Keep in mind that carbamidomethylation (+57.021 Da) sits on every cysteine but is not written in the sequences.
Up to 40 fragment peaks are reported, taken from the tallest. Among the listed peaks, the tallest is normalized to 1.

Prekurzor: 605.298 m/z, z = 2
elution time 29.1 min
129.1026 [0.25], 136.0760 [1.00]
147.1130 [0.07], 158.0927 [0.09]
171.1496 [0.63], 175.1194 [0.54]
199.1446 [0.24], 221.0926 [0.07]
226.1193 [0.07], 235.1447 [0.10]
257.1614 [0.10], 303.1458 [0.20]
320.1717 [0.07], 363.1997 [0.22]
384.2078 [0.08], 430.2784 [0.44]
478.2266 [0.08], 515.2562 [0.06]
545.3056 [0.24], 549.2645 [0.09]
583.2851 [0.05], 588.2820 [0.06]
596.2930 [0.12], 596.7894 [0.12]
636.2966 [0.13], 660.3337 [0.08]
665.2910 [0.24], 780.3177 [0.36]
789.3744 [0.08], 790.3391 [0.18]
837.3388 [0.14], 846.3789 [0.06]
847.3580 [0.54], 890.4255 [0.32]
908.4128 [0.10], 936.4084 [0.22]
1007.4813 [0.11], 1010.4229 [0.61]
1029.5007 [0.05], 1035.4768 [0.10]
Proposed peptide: YRTEDDGVVR [99%]
Modifications: none; Monoisotopic mass: 1208.5786 Da; Cleavages seen: 8 of 9; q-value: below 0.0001; Protein: Vitellogenin domain-containing protein (A0A8R2AMY0); Species: Bombyx mori; Order not fixed by the main ion series: Y1-R2
Assignments: 175.1194 y1, 430.2784 y4, 545.3056 y5, 660.3337 y6, 789.3744 y7, 890.4255 y8, 320.1717 b2, 665.2910 b5, 780.3177 b6, 837.3388 b7, 936.4084 b8, 1035.4768 b9, 158.0927 y1-NH3, 257.1614 y2-NH3, 1029.5007 y9-NH3, 515.2562 y9-NH3(2+), 303.1458 b2-NH3, 908.4128 a8, 1007.4813 a9, 596.2930 precursor-H2O(2+), 596.7894 precursor-NH3(2+), 171.1496 internal VV-CO, 199.1446 internal VV, 136.0760 Imm-Y

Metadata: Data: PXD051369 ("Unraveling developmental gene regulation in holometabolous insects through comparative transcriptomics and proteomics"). Source organism: Bombyx mori. Sample conditions: material: whole animal; time: pupa, day 3 post-pupation; stage: pupa. For digestion, trypsin was used. Acquired on Orbitrap Exploris 480 with HCD.